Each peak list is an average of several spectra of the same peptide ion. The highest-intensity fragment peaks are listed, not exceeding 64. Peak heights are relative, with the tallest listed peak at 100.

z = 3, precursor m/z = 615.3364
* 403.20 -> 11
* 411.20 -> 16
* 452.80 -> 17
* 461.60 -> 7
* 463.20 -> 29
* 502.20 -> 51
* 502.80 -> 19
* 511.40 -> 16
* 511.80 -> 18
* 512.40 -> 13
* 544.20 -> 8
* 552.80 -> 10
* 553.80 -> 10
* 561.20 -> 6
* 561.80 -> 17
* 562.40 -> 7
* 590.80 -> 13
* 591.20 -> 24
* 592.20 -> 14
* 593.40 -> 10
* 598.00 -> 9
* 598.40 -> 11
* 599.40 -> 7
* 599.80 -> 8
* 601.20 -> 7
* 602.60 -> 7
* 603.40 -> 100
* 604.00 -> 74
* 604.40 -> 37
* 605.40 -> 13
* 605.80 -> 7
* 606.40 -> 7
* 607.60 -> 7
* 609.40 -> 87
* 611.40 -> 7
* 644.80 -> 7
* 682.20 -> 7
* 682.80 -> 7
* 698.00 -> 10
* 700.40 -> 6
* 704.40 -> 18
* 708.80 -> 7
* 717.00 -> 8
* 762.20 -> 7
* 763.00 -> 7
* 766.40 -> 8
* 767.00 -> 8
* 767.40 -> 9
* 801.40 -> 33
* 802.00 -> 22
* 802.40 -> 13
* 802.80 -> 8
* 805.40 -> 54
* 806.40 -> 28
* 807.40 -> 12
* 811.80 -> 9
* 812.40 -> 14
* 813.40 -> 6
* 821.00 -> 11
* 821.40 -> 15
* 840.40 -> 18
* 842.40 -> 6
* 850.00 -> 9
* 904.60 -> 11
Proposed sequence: EISVKPGQTVTLQC[+57.0215]VGK
Certainty: confident, 99%
Molecular formula: C79H138N22O26S; Calculated monoisotopic mass: 1842.9873 Da; Intensity explained: 30%; Bonds covered: 7 of 16; Order not fixed by the main ion series: E1-I2, S3-T9, C14-V15, G16-K17
Labelled peaks:
| m/z | ion |
|---|---|
| 609.40 | precursor-H2O+++ |
| 805.40 | y7 |
| 801.40 | y15++ |
| 463.20 | y4 |
| 806.40 | y7 M+1 |
| 591.20 | y5 |
| 704.40 | y6 |
| 452.80 | y8++ |
| 411.20 | b4-H2O or b8-H2O++ |
| 904.60 | y8 |
| 821.00 | b15++ |

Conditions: The sample originates from Danio rerio. Fragmentation was done with CID. Expect fragment mass errors of up to 0.5 m/z.